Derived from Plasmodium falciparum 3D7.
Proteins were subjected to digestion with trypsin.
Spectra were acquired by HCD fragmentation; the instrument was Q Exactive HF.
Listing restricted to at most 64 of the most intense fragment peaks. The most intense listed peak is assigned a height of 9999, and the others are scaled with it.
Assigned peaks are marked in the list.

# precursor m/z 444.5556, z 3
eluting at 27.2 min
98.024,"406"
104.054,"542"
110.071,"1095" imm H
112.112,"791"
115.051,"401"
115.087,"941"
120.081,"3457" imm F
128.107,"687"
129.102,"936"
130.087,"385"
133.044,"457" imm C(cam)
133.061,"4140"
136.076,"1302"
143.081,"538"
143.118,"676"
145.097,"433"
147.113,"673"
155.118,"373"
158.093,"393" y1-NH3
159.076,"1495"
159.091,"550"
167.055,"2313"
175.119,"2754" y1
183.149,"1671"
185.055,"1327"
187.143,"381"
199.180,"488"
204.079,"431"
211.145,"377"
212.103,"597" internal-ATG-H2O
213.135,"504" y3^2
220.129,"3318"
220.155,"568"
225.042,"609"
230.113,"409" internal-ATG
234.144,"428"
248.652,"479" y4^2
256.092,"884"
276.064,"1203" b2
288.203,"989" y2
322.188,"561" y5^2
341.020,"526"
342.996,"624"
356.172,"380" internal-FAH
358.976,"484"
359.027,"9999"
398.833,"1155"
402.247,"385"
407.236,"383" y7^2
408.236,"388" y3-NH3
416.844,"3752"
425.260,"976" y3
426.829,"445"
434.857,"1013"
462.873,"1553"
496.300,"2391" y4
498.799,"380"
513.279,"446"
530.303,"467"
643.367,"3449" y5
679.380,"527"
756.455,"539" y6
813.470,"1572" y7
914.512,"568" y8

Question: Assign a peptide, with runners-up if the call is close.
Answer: DC(+57.02)AATGLFAHIR
Conf.: almost certain, 99%